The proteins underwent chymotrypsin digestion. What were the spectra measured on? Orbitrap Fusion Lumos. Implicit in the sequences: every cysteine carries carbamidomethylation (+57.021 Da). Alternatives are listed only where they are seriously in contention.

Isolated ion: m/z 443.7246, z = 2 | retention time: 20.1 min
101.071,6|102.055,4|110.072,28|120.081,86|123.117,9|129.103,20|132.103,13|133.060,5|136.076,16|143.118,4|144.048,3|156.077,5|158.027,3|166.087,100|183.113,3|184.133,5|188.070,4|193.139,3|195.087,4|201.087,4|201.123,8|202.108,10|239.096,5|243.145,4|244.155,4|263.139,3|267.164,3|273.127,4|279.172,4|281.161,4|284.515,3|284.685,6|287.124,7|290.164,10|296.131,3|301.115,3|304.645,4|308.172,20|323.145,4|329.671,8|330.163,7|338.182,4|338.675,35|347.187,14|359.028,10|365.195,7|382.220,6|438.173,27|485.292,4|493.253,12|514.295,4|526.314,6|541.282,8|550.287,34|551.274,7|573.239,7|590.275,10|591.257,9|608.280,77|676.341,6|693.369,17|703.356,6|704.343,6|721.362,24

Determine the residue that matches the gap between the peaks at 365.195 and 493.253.
Spacing 128.058 -> glutamine (Q), residue mass 128.059.

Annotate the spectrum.
166.087 is y1+ | 279.172 is y2+ | 308.172 is b3+ | 365.195 is b4+ | 493.253 is b5+ | 608.280 is b6+ | 304.645 is b6++ | 721.362 is b7+ | 290.164 is b3-H2O+ | 347.187 is b4-H2O+ | 590.275 is b6-H2O+ | 591.257 is b6-NH3+ | 296.131 is b6-NH3++ | 703.356 is b7-H2O+ | 704.343 is b7-NH3+ | 143.118 is a2+ | 693.369 is a7+ | 195.087 is HG internal | 301.115 is GQD internal | 323.145 is HGQ internal | 438.173 is HGQD internal | 101.071 is Imm-Q | 110.072 is Imm-H | 120.081 is Imm-F

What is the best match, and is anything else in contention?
{"GLHGQDLF": "99%"}

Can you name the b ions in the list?
b3, b4, b5, b6 and b7.

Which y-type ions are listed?
y1 and y2.